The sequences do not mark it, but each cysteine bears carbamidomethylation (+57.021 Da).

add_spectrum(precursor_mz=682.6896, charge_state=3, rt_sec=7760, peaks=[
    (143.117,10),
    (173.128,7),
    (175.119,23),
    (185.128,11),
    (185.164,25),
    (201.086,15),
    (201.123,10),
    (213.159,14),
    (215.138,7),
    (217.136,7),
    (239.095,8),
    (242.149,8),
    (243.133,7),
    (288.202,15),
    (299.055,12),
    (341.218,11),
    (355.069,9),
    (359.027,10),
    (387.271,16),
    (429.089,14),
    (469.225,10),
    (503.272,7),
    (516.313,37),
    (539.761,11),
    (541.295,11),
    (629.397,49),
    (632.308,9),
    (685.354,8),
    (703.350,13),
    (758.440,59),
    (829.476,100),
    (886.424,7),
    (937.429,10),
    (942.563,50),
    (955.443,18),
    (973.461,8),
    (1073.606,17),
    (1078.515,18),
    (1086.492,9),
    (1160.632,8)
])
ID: VIQAEGSNSSMLAEIEVLR (confidence 99%)
PTMs: none | Precursor error: +0.3 ppm | Share of listed intensity explained: 76% | Cleavages seen: 14 of 18 | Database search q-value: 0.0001 | Protein: Leucine zipper protein 1 (LUZP1, Q86V48) | Protein positions: 51-69 | Protein's organism: Homo sapiens | Measured neutral mass: 2045.047 Da | Order taken from the database: V1-I2, A4-E5, G6-S7, N8-S9
Fragment annotation: y1 at 175.12, int. LA at 185.13, a2 at 185.16, int. AE at 201.09, b2 at 213.16, int. EI-CO at 215.14, int. IQ at 242.15, int. EI at 243.13, y2 at 288.20, b3 at 341.22, y3 at 387.27, y4 at 516.31, b5 at 541.30, y5 at 629.40, b7 at 685.35, y6 at 758.44, y7 at 829.48, b9 at 886.42, y8 at 942.56, b10-H2O at 955.44, b10 at 973.46, y9 at 1073.61, b11-H2O at 1086.49, y10 at 1160.63

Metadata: The sample analysed here came from Homo sapiens. Conditions of this sample: strain: MiaPaCa-2; material: cell lysate immunoprecipitate; genotype: Flag-NUPR1 overexpression; treatment: glucose starvation; time: 24 h; extract: anti-Flag immunoprecipitation. The enzyme used for digestion was trypsin. Instrument: Q Exactive Plus (fragmentation by HCD).